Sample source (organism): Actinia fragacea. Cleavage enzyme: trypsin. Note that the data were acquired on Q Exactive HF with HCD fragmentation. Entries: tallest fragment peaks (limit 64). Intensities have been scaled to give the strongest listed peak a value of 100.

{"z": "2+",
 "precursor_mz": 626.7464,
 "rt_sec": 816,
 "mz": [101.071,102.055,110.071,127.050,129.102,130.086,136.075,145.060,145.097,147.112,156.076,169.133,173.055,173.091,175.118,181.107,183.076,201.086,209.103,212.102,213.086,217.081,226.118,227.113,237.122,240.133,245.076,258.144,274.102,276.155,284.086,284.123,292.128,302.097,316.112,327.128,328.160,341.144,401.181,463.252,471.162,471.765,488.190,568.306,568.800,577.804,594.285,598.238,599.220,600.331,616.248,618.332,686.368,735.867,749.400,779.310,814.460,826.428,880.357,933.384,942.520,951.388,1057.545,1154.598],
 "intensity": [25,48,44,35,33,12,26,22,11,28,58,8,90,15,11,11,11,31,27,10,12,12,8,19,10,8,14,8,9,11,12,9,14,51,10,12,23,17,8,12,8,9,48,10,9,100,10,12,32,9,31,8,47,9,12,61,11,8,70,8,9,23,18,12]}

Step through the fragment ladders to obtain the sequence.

The precursor at m/z 626.7464, charge 2+, has a neutral mass of 1251.478 Da.

y fragments, read from the C-terminus, starting with one water and one proton (19.018):
y1 156.076: +137.058 = H
y2 227.113: +71.037 = A
y3 328.160: +101.047 = T
y4 488.190: +160.030 = C(+57.02)
y5 616.248: +128.058 = Q
y6 779.310: +163.062 = Y
y7 880.357: +101.047 = T
y8 951.388: +71.031 = A
Interval from the last y ion to the full peptide (MH+): 301.10 = a gap (could be D + W, in either order)

Stepping through the b ions from the N-terminus, beginning from a proton (1.007):
b2 173.055: +172.048 = a gap (could be D + G, in either order)
b3 302.097: +129.042 = E

Combined: [172.048]EATYQC[+57.0215]TAH. These steps give only the mass of each gap.

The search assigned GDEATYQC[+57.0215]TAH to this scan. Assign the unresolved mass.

The gap of 172.048 is GD, calculated 172.048.
The peptide's calculated mass is 1251.483 Da.

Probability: 99%
Peak labels: 101.071 -> imm. Q, 102.055 -> imm. E, 110.071 -> imm. H, 136.075 -> imm. Y, 145.060 -> a2, 145.097 -> internal-AT-CO, 156.076 -> y1, 173.055 -> b2, 173.091 -> internal-AT, 183.076 -> internal-EA-H2O, 201.086 -> internal-EA, 209.103 -> y2-H2O, 217.081 -> internal-DE-CO, 227.113 -> y2, 245.076 -> internal-DE, 274.102 -> a3, 284.086 -> b3-H2O, 292.128 -> internal-YQ, 302.097 -> b3, 316.112 -> internal-DEA, 328.160 -> y3, 488.190 -> y4, 598.238 -> y10^2, 599.220 -> y5-NH3, 616.248 -> y5, 779.310 -> y6, 880.357 -> y7, 933.384 -> y8-H2O, 951.388 -> y8